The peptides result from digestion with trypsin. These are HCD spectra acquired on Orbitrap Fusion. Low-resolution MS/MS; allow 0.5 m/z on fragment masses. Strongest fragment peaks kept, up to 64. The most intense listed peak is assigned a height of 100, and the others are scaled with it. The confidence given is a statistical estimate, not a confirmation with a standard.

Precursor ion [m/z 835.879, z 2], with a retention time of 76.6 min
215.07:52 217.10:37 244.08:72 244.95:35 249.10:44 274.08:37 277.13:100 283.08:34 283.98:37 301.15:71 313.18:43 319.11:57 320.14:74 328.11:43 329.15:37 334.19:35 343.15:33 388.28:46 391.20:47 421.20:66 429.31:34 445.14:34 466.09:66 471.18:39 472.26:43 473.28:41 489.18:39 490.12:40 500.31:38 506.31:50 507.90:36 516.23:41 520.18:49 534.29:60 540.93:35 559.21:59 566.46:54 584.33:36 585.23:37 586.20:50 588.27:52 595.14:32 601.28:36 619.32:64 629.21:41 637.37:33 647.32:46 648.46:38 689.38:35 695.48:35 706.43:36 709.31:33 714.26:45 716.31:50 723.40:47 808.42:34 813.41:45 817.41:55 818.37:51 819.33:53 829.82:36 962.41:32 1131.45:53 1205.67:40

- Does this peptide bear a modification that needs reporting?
  No.

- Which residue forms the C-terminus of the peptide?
  The residue is asparagine (N).

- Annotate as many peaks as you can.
  319.11: y3, 466.09: y4, 595.14: y5, 709.31: y6, 808.42: y7, 320.14: b3, 421.20: b4, 534.29: b5, 647.32: b6, 962.41: b9, 516.23: b5-H2O

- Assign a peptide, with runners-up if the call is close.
  FGDTLLSEVNEFEGN, 0.98